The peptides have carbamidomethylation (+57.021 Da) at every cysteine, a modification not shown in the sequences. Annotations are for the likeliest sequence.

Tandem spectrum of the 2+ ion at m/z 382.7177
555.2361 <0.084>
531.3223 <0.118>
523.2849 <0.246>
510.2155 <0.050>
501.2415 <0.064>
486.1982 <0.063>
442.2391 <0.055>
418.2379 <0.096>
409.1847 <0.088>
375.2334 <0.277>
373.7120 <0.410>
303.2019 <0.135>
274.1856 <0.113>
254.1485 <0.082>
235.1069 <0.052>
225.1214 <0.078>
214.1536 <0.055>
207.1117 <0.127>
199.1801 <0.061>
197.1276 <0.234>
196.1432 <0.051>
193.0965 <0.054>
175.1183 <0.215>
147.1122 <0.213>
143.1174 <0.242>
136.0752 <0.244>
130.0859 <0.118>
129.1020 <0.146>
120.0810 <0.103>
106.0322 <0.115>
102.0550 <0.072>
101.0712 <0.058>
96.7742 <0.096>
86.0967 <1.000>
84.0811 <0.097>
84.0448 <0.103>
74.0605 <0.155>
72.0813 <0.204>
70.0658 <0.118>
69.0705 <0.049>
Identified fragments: 72.0813 is immonium V, 84.0448 is immonium Q-NH3, 84.0811 is immonium K-NH3, 86.0967 is immonium L/I, 101.0712 is a1, 129.1020 is y1-H2O, 130.0859 is y1-NH3, 136.0752 is immonium Y, 147.1122 is y1, 214.1536 is a2, 225.1214 is b2-NH3, 303.2019 is y3, 373.7120 is parent-H2O^2+, 501.2415 is b5-H2O, 523.2849 is y5
Likeliest peptide: QLGYGVK
Probability: 80%

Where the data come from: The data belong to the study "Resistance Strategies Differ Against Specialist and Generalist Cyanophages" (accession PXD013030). The study examines how naturally resistant marine Synechococcus cyanobacteria resist infection by specialist and generalist cyanophages, and whether resistance acts outside the cell (blocking entry) or inside it (arrest during infection). Proteomics was run on cyanobacterial cultures infected with cyanophages, plus an uninfected culture. Experimental condition: organism: Synechococcus; treatment: cyanophage infection. Protein digestion was performed with trypsin. Acquisition: HCD on Q Exactive.